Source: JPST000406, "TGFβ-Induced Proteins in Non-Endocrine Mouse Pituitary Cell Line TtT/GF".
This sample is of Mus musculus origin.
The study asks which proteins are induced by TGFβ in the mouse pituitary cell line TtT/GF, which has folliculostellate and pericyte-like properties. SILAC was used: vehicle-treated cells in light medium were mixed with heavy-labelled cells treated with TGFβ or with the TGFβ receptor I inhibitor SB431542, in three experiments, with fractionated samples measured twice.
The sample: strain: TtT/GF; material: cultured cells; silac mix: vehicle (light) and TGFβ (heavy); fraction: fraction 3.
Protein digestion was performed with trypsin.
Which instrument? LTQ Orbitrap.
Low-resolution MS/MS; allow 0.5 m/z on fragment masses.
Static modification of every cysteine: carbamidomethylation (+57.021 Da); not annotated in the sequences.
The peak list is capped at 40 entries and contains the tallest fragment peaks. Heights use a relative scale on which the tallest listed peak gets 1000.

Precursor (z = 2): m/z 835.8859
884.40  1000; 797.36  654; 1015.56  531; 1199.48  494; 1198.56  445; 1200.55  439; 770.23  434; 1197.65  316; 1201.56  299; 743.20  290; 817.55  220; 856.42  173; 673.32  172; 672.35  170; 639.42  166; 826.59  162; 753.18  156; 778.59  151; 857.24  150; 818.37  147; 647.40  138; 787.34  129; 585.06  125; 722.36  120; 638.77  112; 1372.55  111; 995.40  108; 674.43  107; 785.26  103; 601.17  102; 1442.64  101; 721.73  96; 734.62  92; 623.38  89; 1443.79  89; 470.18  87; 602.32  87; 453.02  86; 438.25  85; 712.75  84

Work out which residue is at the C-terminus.
Arginine, symbol R.

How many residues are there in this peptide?
14 amino acid residues.

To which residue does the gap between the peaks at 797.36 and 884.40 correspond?
A difference of 87.04 is observed; it matches serine (S), residue mass 87.03.

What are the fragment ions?
797.36 y6
884.40 y7 +S
1015.56 y8 +M
1201.56 y9 +W
601.17 y9++
1372.55 y11 +GN
470.18 b5
787.34 b7 +WM
438.25 y3-H2O
856.42 b8-H2O
1198.56 b11-NH3

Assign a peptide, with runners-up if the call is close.
1) GQLGNWMSPDEFQR[Label:13C(6)]: confident, 99%

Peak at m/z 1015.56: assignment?
Peak m/z 1015.56 -> y8: the last 8 residues (MSPDEFQR), charge 1+.

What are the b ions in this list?
b5 and b7.

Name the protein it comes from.
Phosphoenolpyruvate carboxykinase [GTP], mitochondrial (Pck2, Q8BH04), residues 129 to 142.